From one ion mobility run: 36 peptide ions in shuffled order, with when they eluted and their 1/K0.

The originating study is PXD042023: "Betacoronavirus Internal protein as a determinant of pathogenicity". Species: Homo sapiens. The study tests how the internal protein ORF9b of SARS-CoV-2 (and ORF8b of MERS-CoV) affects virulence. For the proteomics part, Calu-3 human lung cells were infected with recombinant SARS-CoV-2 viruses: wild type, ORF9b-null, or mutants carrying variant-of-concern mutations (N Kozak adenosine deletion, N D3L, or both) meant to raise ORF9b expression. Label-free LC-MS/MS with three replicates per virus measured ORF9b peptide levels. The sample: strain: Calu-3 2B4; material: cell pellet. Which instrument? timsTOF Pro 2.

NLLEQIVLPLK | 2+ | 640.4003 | 50.1 min | 0.968
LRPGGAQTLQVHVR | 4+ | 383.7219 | 18.7 min | 0.742
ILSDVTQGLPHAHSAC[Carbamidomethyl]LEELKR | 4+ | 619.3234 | 32.4 min | 0.894
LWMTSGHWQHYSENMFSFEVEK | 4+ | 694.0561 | 43.5 min | 0.947
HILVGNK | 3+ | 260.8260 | 20.1 min | 0.660
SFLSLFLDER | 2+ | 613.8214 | 51.7 min | 0.951
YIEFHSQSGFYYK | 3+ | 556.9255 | 31.6 min | 0.846
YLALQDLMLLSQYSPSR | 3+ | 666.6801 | 53.2 min | 0.921
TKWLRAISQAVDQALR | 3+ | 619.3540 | 50.5 min | 0.855
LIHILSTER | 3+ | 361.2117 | 24.1 min | 0.738
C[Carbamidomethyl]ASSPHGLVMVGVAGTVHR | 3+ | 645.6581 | 26.8 min | 0.945
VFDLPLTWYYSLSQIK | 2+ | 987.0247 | 56.2 min | 1.196
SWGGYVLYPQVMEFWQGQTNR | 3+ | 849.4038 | 53.4 min | 1.075
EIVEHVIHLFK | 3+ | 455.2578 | 37.0 min | 0.773
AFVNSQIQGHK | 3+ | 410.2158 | 14.5 min | 0.706
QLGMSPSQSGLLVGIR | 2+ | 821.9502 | 42.0 min | 1.079
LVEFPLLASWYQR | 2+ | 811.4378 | 53.2 min | 1.064
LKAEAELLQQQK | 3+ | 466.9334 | 21.6 min | 0.739
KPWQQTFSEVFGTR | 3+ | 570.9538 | 39.7 min | 0.842
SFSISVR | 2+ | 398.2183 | 26.4 min | 0.764
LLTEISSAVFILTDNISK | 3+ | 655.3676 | 54.9 min | 0.943
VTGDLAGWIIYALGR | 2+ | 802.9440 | 55.8 min | 1.058
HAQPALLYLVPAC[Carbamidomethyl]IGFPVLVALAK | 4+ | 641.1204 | 57.8 min | 0.928
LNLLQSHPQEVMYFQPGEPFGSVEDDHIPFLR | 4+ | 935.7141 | 50.9 min | 1.098
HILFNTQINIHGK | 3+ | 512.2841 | 28.0 min | 0.841
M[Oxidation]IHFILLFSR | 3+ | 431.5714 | 44.7 min | 0.748
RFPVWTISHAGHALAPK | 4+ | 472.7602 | 29.0 min | 0.818
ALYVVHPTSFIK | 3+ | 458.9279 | 35.5 min | 0.864
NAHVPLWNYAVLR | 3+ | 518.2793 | 39.8 min | 0.833
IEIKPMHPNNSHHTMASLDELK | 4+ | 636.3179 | 25.8 min | 0.940
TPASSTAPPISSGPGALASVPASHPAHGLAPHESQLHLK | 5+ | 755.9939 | 32.9 min | 1.053
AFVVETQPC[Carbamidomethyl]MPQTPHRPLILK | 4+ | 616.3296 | 36.5 min | 0.906
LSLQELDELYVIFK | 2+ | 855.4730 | 55.4 min | 1.134
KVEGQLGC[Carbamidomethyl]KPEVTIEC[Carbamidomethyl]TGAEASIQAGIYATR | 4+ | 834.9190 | 37.9 min | 1.096
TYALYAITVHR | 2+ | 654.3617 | 32.2 min | 0.986
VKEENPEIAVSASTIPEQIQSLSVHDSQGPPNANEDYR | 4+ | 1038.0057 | 41.9 min | 1.171